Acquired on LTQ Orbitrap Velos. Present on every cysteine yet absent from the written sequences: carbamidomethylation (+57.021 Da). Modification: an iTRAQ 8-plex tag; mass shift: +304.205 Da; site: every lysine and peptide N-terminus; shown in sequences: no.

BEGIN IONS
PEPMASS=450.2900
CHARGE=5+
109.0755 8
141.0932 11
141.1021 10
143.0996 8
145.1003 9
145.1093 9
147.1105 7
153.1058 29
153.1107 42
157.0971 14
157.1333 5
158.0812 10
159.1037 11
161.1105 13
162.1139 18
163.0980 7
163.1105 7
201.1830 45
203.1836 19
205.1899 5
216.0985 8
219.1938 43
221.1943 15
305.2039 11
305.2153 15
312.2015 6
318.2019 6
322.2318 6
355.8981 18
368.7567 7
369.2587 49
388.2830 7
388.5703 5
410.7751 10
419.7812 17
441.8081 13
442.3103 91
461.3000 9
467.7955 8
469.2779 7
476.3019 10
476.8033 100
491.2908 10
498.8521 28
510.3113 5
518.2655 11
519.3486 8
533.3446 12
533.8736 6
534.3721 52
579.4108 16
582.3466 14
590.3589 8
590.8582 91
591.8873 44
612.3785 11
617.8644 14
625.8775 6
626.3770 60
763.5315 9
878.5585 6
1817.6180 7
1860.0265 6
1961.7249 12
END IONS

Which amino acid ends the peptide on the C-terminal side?
Lysine, written K.

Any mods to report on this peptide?
Negative.

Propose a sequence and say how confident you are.
1. KTNLDALKK	secure

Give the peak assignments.
- y2++, 442.3103
- y3++, 498.8521
- y4++, 534.3721
- y5++, 591.8873
- b1++, 369.2587
- b2++, 419.7812
- b3++, 476.8033
- b4++, 533.3446
- b5++, 590.8582
- b6++, 626.3770
- b2-H2O++, 410.7751
- b3-H2O++, 467.7955
- b5-NH3++, 582.3466
- b6-NH3++, 617.8644
- internal-TN, 216.0985
- cleaved tag, 305.2153

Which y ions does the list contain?
y2, y3, y4 and y5.

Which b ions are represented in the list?
b1, b2, b3, b4, b5 and b6.

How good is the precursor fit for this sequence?
Taking 450.2952 as the calculated m/z, the error equals -11.6 ppm.

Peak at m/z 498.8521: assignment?
It is y3++ at m/z 498.8521: the last 3 residues (LKK), charge 2+.